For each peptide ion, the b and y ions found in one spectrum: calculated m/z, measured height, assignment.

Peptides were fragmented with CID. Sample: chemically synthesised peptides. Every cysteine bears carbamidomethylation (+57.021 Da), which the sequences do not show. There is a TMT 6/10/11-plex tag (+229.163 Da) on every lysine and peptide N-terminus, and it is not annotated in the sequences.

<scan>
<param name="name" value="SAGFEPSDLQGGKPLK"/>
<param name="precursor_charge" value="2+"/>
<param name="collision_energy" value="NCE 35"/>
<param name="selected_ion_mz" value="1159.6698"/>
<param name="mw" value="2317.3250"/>
<peak_mz>376.276 388.239 445.261 489.360 586.413 592.329 649.932 707.445 721.372 799.488 818.425 864.009 866.967 905.457 937.543 943.670 966.054 972.036 1000.692 1001.572 1020.484 1057.713 1133.568 1185.772 1261.626 1298.856 1318.648 1375.669 1413.883 1500.915 1597.968 1727.010 1732.927 1874.079 1931.100 1943.064</peak_mz>
<i>9 6 9 2 43 15 16 2 63 36 4 7 13 4 4 12 15 15 9 26 100 35 9 9 23 85 8 8 7 5 94 13 44 4 7 11</i>
<ion>"y1" "b2" "b3" "y2" "y3" "b4" "y8^2+" "y9^2+" "b5" "y11^2+" "b6" "y12^2+" "b13^2+" "b7" "y13^2+" "y4" "y14^2+" "b15^2+" "y5" "y15^2+" "b8" "y6" "b9" "y7" "b10" "y8" "b11" "b12" "y9" "y10" "y11" "y12" "b13" "y13" "y14" "b15"</ion>
</scan>

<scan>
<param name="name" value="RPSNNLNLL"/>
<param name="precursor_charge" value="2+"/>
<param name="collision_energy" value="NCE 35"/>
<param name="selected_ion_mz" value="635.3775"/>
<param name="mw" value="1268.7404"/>
<peak_mz>245.186 342.703 386.271 399.725 456.267 513.288 569.830 570.356 586.356 684.399 798.442 884.484 911.526 1025.569 1138.653</peak_mz>
<i>2 2 11 10 15 100 42 61 1 2 4 7 8 12 1</i>
<ion>"y2" "b4^2+" "b1" "b5^2+" "b6^2+" "b7^2+" "b8^2+" "b3" "y5" "b4" "b5" "y8" "b6" "b7" "b8"</ion>
</scan>

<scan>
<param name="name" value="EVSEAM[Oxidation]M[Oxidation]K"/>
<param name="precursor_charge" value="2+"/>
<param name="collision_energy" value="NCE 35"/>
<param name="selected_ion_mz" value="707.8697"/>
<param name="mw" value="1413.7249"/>
<peak_mz>359.213 376.276 458.281 523.311 528.767 545.313 670.347 674.356 741.384 745.393 870.426 892.428 957.458 1039.464 1056.527</peak_mz>
<i>77 23 70 15 6 26 17 100 57 45 17 23 74 17 45</i>
<ion>"b1" "y1" "b2" "y2" "y7^2+" "b3" "y3" "b4" "y4" "b5" "y5" "b6" "y6" "b7" "y7"</ion>
</scan>

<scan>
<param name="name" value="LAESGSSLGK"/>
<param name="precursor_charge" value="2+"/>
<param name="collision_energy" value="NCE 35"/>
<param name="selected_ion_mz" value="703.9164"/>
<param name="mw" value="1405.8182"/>
<peak_mz>343.254 376.276 414.291 432.753 433.297 532.793 543.334 546.381 630.366 633.413 687.387 720.445 774.419 777.467 861.452 864.499 974.536 993.541 1031.557 1064.578</peak_mz>
<i>53 22 39 4 46 6 81 23 32 23 17 17 19 46 23 100 25 49 17 97</i>
<ion>"b1" "y1" "b2" "y7^2+" "y2" "y9^2+" "b3" "y3" "b4" "y4" "b5" "y5" "b6" "y6" "b7" "y7" "b8" "y8" "b9" "y9"</ion>
</scan>

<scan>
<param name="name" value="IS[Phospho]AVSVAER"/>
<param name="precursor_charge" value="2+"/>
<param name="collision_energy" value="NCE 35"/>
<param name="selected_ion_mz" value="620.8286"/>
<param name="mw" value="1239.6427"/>
<peak_mz>175.119 304.162 343.254 375.199 474.267 510.253 561.299 581.290 660.367 680.358 731.405 866.459 898.403 937.496 1066.538</peak_mz>
<i>1 1 9 5 5 7 16 100 10 15 37 1 3 3 6</i>
<ion>"y1" "y2" "b1" "y3" "y4" "b2" "y5" "b3" "y6" "b4" "y7" "b6" "y8" "b7" "b8"</ion>
</scan>

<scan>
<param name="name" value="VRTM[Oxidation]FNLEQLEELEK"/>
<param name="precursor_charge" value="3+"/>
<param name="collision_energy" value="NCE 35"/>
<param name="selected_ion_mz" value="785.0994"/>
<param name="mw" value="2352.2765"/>
<peak_mz>243.174 329.239 376.276 438.747 485.340 495.289 497.771 505.318 554.313 559.319 618.402 680.382 682.863 733.423 739.405 747.445 803.927 810.938 868.448 876.488 880.491 884.455 924.990 989.572 994.534 1013.030 1107.618 1117.630 1236.661 1246.673 1359.757 1364.719 1477.803 1606.846</peak_mz>
<i>1 2 48 1 2 1 6 84 6 2 96 1 100 3 47 74 81 2 72 63 2 1 41 87 3 2 3 14 9 5 1 6 3 1</i>
<ion>"b2^2+" "b1" "y1" "y5^2+" "b2" "y6^2+" "b6^2+" "y2" "b7^2+" "y7^2+" "y3" "y9^2+" "b9^2+" "b4" "b10^2+" "y4" "b11^2+" "y11^2+" "b12^2+" "y5" "b5" "y12^2+" "b13^2+" "y6" "b6" "y14^2+" "b7" "y7" "b8" "y8" "y9" "b9" "b10" "b11"</ion>
</scan>

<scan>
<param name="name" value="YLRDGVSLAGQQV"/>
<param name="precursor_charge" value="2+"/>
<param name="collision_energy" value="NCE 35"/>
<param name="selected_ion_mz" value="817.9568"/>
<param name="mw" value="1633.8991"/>
<peak_mz>374.203 393.234 431.225 467.271 502.262 506.318 510.787 565.302 567.329 602.848 615.346 621.844 631.359 662.419 695.388 702.378 759.417 777.446 801.446 834.467 858.468 933.536 1020.568 1129.596 1133.652 1204.689 1242.680 1261.710 1389.769</peak_mz>
<i>2 3 2 2 4 2 3 2 7 18 7 2 10 7 40 6 100 35 6 2 4 11 4 4 8 10 7 6 8</i>
<ion>"y3" "b1" "y4" "b6^2+" "y5" "b2" "b7^2+" "y11^2+" "b8^2+" "b9^2+" "y6" "y12^2+" "b10^2+" "b3" "b11^2+" "y7" "b12^2+" "b4" "y8" "b5" "y9" "b6" "b7" "y11" "b8" "b9" "y12" "b10" "b11"</ion>
</scan>

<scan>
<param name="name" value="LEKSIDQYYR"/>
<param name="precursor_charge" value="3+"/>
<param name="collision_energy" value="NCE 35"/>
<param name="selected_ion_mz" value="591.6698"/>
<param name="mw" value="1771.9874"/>
<peak_mz>175.119 315.156 338.182 343.254 415.281 458.797 472.297 501.246 515.339 572.853 629.304 636.882 651.356 715.878 718.414 744.331 799.945 857.415 944.447</peak_mz>
<i>2 1 1 3 3 5 5 5 6 100 51 20 10 8 21 3 17 2 2</i>
<ion>"y1" "y4^2+" "y2" "b1" "b3^2+" "b4^2+" "b2" "y3" "b5^2+" "b6^2+" "y4" "b7^2+" "y8^2+" "y9^2+" "b8^2+" "y5" "b9^2+" "y6" "y7"</ion>
</scan>

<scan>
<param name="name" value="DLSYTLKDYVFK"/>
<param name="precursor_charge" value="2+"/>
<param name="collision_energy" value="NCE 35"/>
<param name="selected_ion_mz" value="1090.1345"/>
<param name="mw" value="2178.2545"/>
<peak_mz>345.197 376.276 458.281 523.344 545.313 622.413 629.384 640.387 685.926 697.900 708.377 736.450 779.432 785.476 809.424 817.982 828.966 861.498 900.503 902.500 918.040 922.508 1257.761 1279.766 1370.845 1394.793 1471.892 1557.856 1634.956 1656.925 1721.988 1803.993 1835.072</peak_mz>
<i>5 9 4 22 6 9 3 1 3 15 5 4 5 68 8 6 7 8 16 10 100 5 17 13 9 74 10 11 5 18 5 13 5</i>
<ion>"b1" "y1" "b2" "y2" "b3" "y3" "y6^2+" "b7^2+" "y7^2+" "b8^2+" "b4" "y8^2+" "b9^2+" "y4" "b5" "y9^2+" "b10^2+" "y10^2+" "y5" "b11^2+" "y11^2+" "b6" "y6" "b7" "y7" "b8" "y8" "b9" "y9" "b10" "y10" "b11" "y11"</ion>
</scan>

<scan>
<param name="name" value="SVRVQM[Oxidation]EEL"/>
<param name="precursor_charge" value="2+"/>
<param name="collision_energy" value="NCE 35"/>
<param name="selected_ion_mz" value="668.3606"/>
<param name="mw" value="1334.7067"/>
<peak_mz>317.202 400.253 416.271 473.771 537.222 538.292 572.372 602.813 764.349 799.499 920.451 946.534 1019.519 1075.577</peak_mz>
<i>4 9 4 7 4 34 10 100 1 7 3 2 3 3</i>
<ion>"b1" "b5^2+" "b2" "b6^2+" "y4" "b7^2+" "b3" "b8^2+" "y6" "b5" "y7" "b6" "y8" "b7"</ion>
</scan>

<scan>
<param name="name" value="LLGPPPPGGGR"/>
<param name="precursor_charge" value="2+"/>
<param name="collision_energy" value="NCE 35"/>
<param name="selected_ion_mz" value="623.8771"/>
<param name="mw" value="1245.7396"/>
<peak_mz>343.254 367.701 443.236 456.338 513.360 540.289 610.413 637.342 707.465 734.394 791.416 804.518 904.500 958.592 1015.614 1072.635</peak_mz>
<i>62 3 5 65 89 9 15 14 2 83 100 1 70 3 2 5</i>
<ion>"b1" "y8^2+" "y5" "b2" "b3" "y6" "b4" "y7" "b5" "y8" "y9" "b6" "y10" "b8" "b9" "b10"</ion>
</scan>

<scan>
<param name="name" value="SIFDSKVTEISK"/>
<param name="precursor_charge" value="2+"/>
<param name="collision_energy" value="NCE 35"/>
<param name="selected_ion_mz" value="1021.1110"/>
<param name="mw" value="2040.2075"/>
<peak_mz>317.202 376.276 430.286 463.308 568.839 576.392 577.355 631.908 675.424 692.382 705.434 732.937 779.414 789.961 806.482 833.477 863.014 905.551 1136.672 1235.740 1262.808 1336.788 1349.840 1464.867 1465.830 1578.914 1611.936 1665.946 1725.020</peak_mz>
<i>3 8 5 17 1 19 10 2 100 63 8 10 2 8 32 5 8 16 12 14 6 5 63 9 23 15 9 8 3</i>
<ion>"b1" "y1" "b2" "y2" "b6^2+" "y3" "b3" "y7^2+" "y8^2+" "b4" "y4" "y9^2+" "b5" "b10^2+" "y5" "b11^2+" "y11^2+" "y6" "b6" "b7" "y7" "b8" "y8" "y9" "b9" "b10" "y10" "b11" "y11"</ion>
</scan>

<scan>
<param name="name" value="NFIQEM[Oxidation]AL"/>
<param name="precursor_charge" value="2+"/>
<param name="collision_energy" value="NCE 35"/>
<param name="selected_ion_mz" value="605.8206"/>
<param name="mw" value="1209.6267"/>
<peak_mz>203.139 344.213 350.174 479.217 491.282 732.424 861.467 1008.502 1079.539</peak_mz>
<i>9 9 27 36 82 100 55 55 9</i>
<ion>"y2" "b1" "y3" "y4" "b2" "b4" "b5" "b6" "b7"</ion>
</scan>